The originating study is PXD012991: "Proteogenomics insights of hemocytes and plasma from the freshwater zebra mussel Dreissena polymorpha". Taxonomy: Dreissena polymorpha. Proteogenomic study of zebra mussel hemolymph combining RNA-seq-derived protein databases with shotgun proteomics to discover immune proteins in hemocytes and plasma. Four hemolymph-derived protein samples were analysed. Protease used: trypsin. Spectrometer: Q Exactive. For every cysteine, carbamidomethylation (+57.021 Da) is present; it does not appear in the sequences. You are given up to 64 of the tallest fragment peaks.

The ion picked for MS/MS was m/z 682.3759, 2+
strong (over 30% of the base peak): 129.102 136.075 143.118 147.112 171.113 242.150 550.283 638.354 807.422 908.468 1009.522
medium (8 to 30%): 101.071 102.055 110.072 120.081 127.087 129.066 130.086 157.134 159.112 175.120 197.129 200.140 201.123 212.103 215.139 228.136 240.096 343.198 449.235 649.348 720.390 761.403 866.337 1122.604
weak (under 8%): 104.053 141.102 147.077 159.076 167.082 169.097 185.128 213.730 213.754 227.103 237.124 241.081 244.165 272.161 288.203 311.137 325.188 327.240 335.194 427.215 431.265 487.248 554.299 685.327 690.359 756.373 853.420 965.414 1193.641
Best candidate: GLALTTSAVTNTSK, confident
PTMs: none
Formula: C57H102N16O22
Mass error: +1.3 ppm
Share of listed intensity explained: 58%
Backbone bonds with an ion: 11 of 13
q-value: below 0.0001
Taxon: Dreissena polymorpha
Precursor neutral mass: 1362.737 Da
Matched peaks: 129.102 (y1-H2O); 171.113 (b2); 242.150 (b3); 1009.522 (y10); 908.468 (y9); 143.118 (a2); 807.422 (y8); 550.283 (y5); 147.112 (y1); 197.129 (LT-H2O internal); 649.348 (y6); 720.390 (y7); 157.134 (LA-CO internal); 130.086 (y1-NH3); 1122.604 (y11); 215.139 (LT internal); 449.235 (y4); 201.123 (VT internal); 185.128 (LA internal); 335.194 (y3); 1193.641 (y12); 272.161 (AVT internal); 159.076 (SA internal)